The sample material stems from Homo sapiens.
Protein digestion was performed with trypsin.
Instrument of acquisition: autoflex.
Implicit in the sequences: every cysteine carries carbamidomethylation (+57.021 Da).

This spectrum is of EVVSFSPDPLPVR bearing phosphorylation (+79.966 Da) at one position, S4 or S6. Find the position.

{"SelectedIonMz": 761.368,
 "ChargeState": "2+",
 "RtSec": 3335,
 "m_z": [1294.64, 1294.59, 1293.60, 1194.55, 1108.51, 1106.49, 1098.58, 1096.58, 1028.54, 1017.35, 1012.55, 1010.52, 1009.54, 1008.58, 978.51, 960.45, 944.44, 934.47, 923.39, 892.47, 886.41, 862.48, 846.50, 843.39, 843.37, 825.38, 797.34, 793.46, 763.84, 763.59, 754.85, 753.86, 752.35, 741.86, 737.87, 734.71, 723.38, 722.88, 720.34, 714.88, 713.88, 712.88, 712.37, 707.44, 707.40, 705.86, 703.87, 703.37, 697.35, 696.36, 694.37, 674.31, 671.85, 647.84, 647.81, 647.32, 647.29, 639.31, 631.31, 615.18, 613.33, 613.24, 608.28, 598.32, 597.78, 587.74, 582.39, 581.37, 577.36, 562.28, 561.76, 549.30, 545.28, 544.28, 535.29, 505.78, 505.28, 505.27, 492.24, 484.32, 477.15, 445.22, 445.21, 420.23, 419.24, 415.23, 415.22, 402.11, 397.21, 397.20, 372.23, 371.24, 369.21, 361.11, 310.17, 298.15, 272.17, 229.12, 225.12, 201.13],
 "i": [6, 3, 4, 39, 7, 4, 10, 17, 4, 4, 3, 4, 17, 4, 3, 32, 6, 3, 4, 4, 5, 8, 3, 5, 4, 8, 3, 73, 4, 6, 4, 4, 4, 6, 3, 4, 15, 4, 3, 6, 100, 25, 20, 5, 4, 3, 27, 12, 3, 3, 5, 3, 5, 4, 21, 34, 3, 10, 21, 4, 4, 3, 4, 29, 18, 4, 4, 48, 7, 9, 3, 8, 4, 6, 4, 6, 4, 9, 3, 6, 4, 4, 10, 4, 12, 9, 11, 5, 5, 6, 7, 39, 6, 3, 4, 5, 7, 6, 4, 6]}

A modification at S6 accounts for b_4 at 415.22, b_5 at 562.28 and y_8 at 960.45, whereas one at S4 does not. The modification resides on S6; written in full, EVVSFS[Phospho]PDPLPVR.

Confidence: 99%
Annotation: y_7 = 793.46; y_5 = 581.37; y_3 = 371.24; y_10 = 1194.55; y_11 2+ = 647.32; y_8 = 960.45; y_11-H3PO4 2+ = 598.32; b_6-H3PO4 = 631.31; precursor-H3PO4 2+ = 712.37; y_10 2+ = 597.78; y_10-H3PO4 = 1096.58; y_9-H3PO4 = 1009.54; b_4 = 415.22; b_5 = 562.28; y_8-H3PO4 = 862.48; b_2 = 229.12; b_5-H2O = 544.28; a_2 = 201.13; y_4 = 484.32; b_4-H2O = 397.21; b_8-H3PO4 = 843.39; precursor-H2O 2+ = 752.35; y_9-H3PO4 2+ = 505.28; y_11 = 1293.60; b_3-H2O = 310.17